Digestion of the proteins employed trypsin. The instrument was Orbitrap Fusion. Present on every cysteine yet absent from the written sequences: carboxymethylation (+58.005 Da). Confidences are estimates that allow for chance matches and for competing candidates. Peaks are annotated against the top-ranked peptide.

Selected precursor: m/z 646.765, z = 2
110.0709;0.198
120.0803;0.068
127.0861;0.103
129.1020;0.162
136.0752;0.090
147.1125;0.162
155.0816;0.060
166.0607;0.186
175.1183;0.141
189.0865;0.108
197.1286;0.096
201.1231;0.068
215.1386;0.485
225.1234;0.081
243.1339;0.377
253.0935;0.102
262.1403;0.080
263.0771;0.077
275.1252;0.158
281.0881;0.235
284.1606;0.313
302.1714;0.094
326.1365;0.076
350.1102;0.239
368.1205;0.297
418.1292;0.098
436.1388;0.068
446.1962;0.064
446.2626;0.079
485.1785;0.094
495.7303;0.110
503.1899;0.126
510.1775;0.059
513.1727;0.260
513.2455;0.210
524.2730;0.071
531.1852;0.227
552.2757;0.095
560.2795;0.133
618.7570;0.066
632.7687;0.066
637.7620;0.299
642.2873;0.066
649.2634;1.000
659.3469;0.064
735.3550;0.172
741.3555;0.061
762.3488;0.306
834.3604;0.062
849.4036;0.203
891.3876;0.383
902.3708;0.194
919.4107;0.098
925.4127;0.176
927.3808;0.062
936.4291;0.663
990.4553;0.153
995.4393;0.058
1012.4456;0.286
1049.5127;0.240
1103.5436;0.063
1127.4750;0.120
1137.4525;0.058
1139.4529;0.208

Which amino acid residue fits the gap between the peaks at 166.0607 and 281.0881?
The peaks are 115.0274 apart, matching aspartate (D) with residue mass 115.0269.

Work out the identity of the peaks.
175.1183 y1 +R
649.2634 y5
762.3488 y6 +I
925.4127 y7 +Y
1012.4456 y8 +S
1127.4750 y9 +D
166.0607 b1 +(fo)-H
281.0881 b2 +D
368.1205 b3 +S
531.1852 b4 +Y
263.0771 b2-18
350.1102 b3-18
513.1727 b4-18
253.0935 a2
503.1899 a4
637.7620 precursor-18^2+
110.0709 imm(H)
136.0752 imm(Y)

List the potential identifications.
(fo)-HDSYIPCSER
Chance of being right: 90%

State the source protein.
ARF GTPase-activating protein GIT2 (GIT2, Q14161), residues 666 to 675.

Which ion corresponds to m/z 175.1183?
Assignment for m/z 175.1183: y1, i.e. the last residue (R), charge 1+.

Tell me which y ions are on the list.
y1, y5, y6, y7, y8 and y9.

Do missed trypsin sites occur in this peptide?
The peptide contains none.